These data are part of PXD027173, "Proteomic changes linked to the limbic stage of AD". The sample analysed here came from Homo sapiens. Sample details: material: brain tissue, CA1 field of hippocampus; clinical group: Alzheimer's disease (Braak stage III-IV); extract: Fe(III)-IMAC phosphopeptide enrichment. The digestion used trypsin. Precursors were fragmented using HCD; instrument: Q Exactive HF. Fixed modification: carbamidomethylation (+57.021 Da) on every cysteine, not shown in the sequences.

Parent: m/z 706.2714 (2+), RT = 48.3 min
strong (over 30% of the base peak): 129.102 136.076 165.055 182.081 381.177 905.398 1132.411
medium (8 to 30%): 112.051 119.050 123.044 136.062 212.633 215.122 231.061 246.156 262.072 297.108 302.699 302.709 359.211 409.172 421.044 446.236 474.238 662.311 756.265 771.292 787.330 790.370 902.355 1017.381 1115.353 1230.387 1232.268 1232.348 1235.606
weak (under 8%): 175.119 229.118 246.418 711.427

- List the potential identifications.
  (-17.03)-QES(+79.97)VDQSEEAAR
Estimated confidence: 99%
Not ruled out: nothing close

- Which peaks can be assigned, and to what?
  y1	175.119
y2	246.156
y4	446.236
y6	662.311
y7	790.370
y8	905.398
b4-H3PO4	409.172

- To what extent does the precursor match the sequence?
  The calculated m/z comes out at 706.2723, for an error of -1.3 ppm.

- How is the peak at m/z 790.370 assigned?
  The peak at m/z 790.370 comes from y7, that is, the last 7 residues (QSEEAAR), charge 1+.

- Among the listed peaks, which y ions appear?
  y1, y2, y4, y6, y7 and y8.

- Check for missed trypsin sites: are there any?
  No, none.